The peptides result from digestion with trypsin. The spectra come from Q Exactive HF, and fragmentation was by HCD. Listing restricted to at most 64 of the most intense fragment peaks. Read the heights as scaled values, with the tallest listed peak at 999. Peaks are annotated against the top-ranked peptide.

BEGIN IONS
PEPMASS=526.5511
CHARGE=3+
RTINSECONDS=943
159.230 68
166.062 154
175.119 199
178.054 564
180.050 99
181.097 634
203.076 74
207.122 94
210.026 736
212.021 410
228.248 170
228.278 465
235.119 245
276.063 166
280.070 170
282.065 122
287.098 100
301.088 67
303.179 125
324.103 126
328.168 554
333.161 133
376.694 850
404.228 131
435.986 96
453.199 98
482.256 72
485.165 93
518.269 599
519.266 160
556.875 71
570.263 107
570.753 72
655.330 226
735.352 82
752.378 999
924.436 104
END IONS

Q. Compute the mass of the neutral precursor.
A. By the relation M = (m/z − 1.00728) × 3, M is 1576.631 Da.

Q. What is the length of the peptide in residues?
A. Its length is 13 residues.

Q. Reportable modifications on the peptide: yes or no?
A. Yes, it is modified: carbamidomethylation on C2.

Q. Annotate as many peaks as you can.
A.
175.119  y1 +R
303.179  y2 +Q
404.228  y3 +T
518.269  y4 +N
655.330  y5 +H
328.168  y5++
752.378  y6 +P
376.694  y6++
924.436  y8 +GD
570.263  y10++ +TN
324.103  b2 +YC(+57.02)
735.352  y6-NH3
235.119  int. PH
276.063  int. C(+57.02)D
287.098  int. NGD

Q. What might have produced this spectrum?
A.
* YC(+57.02)DTNGDPHNTQR | 0.99